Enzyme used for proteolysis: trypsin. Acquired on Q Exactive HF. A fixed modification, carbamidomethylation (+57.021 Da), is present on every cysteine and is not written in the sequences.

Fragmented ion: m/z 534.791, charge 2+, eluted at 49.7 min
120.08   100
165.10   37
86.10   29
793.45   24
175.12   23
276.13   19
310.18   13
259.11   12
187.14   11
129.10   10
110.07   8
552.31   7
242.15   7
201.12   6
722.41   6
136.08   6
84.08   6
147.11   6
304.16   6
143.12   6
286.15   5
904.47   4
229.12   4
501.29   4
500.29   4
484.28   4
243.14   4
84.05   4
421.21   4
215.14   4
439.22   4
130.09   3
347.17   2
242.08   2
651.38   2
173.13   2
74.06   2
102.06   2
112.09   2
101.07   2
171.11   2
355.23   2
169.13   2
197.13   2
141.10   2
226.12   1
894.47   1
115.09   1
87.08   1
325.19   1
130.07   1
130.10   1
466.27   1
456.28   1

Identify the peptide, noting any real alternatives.
#1 FQAAVLEYK (very strong)

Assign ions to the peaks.
84.05 is E-H2O immonium | 84.08 is K-NH3 immonium | 86.10 is L/I immonium | 101.07 is Q immonium | 102.06 is E immonium | 120.08 is F immonium | 129.10 is y1-H2O | 130.09 is y1-NH3 | 136.08 is Y immonium | 143.12 is int AV-CO | 147.11 is y1 | 171.11 is int AV | 215.14 is int LE-CO | 242.15 is int AAV | 243.14 is int LE | 259.11 is b2-NH3 | 276.13 is b2 | 310.18 is y2 | 347.17 is b3 | 355.23 is int AAVL | 421.21 is y3-H2O | 439.22 is y3 | 552.31 is y4 | 651.38 is y5 | 722.41 is y6 | 793.45 is y7 | 904.47 is y8-NH3

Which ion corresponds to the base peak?
The ion at m/z 120.08 is F immonium, corresponding to the immonium ion of phenylalanine.

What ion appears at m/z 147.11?
At m/z 147.11: y1, corresponding to the last residue (K), charge 1+.